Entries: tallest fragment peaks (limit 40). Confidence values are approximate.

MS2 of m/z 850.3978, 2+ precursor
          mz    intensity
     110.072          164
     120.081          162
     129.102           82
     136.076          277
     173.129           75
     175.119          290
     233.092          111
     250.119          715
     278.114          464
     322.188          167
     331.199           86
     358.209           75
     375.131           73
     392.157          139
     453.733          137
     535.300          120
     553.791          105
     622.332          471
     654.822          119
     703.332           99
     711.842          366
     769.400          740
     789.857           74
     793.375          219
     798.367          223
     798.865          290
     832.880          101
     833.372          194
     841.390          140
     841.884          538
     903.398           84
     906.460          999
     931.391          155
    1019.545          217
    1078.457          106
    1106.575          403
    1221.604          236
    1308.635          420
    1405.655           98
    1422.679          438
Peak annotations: y1 +R = 175.119, y2 +F = 322.188, y4 +NV = 535.300, y5 +S = 622.332, y6 +F = 769.400, y7 +H = 906.460, y7(2+) = 453.733, y8 +L = 1019.545, y9 +S = 1106.575, y9(2+) = 553.791, y10 +D = 1221.604, y11 +S = 1308.635, y11(2+) = 654.822, y12 +N = 1422.679, y12(2+) = 711.842, y13(2+) +Y = 793.375, b2 +NY = 278.114, b3 +N = 392.157, b8 = 931.391, b9 +F = 1078.457, y12-NH3 = 1405.655, y12-NH3(2+) = 703.332, b3-NH3 = 375.131, a2 = 250.119, a8 = 903.398, precursor-H2O(2+) = 841.390, precursor-NH3(2+) = 841.884, H immonium = 110.072, F immonium = 120.081, Y immonium = 136.076
ID: NYNSDSLHFSNVFR
Probability correct: 99%
Also possible: none in contention
Chemical formula: C75H106N22O24; Error: +3.5 ppm; Matched intensity: 87%; Measured neutral mass: 1698.781 Da; Order not shown by the fragments: N11-V12

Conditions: The material is from Homo sapiens. Experimental condition: material: blood plasma. The spectra were recorded with HCD fragmentation.